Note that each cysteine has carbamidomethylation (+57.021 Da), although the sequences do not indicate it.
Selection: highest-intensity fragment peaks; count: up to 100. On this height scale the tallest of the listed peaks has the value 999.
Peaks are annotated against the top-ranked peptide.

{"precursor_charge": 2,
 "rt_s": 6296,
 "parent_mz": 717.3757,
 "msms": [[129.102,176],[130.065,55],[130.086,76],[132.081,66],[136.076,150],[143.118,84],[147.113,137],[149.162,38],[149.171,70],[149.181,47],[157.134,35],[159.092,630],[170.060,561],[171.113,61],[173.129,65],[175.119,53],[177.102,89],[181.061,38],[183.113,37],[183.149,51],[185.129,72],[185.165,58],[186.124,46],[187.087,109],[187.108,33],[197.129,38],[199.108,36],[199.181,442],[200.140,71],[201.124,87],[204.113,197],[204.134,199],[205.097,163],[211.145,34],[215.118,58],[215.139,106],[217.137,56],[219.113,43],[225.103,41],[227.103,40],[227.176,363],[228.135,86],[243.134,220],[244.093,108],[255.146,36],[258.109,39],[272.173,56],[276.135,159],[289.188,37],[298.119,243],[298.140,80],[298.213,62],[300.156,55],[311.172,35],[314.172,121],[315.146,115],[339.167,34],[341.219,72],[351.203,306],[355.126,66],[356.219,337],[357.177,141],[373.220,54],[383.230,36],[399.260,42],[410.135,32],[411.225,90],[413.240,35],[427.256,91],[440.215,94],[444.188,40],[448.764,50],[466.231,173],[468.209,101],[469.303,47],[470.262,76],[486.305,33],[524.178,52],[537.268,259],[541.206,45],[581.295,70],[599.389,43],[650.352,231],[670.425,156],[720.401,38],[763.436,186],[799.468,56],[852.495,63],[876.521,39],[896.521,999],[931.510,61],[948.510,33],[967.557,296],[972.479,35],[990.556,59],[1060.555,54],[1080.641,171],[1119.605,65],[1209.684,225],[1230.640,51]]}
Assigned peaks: y1+ at 147.113; y2+ at 204.134; y3+ at 351.203; y4+ at 466.231; y5+ at 537.268; y6+ at 650.352; y7+ at 763.436; y8+ at 876.521; y9+ at 990.556; y10+ at 1119.605; b2+ at 315.146; b3+ at 444.188; y1-H2O+ at 129.102; y1-NH3+ at 130.086; y2-H2O+ at 186.124; y2-NH3+ at 187.108; y7-H2O++ at 373.220; b2-NH3+ at 298.119; b4-NH3+ at 541.206; int IIA at 298.213; int IAD at 300.156; int ENI-H2O at 339.167; int NII at 341.219; int ENI at 357.177; int IIAD at 413.240; int ENII at 470.262; W immonium at 159.092
ID: WQENIIIADFGK - high, 99%
Molecular formula: C67H100N16O19 | Monoisotopic mass: 1432.7351 Da | Error: +1.2 ppm | Share of listed intensity explained: 31% | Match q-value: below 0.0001 | Order not fixed by the main ion series: W1-Q2

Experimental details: Source species: Fusobacterium nucleatum subsp. nucleatum ATCC 23726. Conditions of this sample: strain: ATCC 23726; material: cells; genome: NZ_CP028109.1. Digestion of the proteins employed trypsin. For these measurements the instrument was Orbitrap Fusion and fragmentation was done by HCD.